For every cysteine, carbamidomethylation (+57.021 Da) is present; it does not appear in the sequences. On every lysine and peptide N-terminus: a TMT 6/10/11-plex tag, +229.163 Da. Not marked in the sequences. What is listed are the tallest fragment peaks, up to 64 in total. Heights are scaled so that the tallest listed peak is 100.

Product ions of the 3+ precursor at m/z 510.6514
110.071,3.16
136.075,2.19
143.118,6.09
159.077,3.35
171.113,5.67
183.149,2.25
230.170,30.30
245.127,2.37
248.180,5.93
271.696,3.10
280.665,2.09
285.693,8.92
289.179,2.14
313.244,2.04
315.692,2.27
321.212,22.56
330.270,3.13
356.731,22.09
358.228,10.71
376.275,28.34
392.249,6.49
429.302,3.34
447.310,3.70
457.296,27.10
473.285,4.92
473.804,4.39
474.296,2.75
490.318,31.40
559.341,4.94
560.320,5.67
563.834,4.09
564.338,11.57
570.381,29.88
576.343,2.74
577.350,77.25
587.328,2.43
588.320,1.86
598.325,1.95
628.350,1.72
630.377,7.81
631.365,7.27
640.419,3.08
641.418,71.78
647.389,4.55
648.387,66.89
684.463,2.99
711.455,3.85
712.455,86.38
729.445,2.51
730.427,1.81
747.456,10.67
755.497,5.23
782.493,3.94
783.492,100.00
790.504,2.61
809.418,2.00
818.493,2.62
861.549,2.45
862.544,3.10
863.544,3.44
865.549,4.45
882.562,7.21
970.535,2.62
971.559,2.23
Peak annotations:
  376.28 y(1) +K
  490.32 y(2) +N
  577.35 y(3) +S
  289.18 y(3) 2+
  648.39 y(4) +A
  747.46 y(5) +V
  818.49 y(6) +A
  358.23 b(1) +Q
  457.30 b(2) +V
  570.38 b(3) +I
  641.42 b(4) +A
  712.46 b(5) +A
  783.49 b(6) +A
  882.56 b(7) +V
  559.34 y(3)-H2O
  560.32 y(3)-NH3
  280.67 y(3)-NH3 2+
  630.38 y(4)-H2O
  631.37 y(4)-NH3
  315.69 y(4)-H2O 2+
  729.45 y(5)-H2O
  730.43 y(5)-NH3
  429.30 a(2)
  684.46 a(5)
  755.50 a(6)
  143.12 int. AV-CO
  159.08 int. AS
  171.11 int. AV
  230.17 whole tag
Match: QVIAAAVASNK
Posterior probability: 0.99
Chemical formula: C62[13C]8H122N16[15N]2O19
Explained intensity: 80%
Bonds covered: 10 of 10
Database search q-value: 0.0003
Organism: Arabidopsis thaliana
Precursor neutral mass: 1528.932 Da

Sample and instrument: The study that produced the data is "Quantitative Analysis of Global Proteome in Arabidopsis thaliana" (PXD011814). Sample organism: Arabidopsis thaliana. Sample details: material: seedling. Peptides were generated by digestion with trypsin. The measurements used Q Exactive as the mass spectrometer and HCD for fragmentation.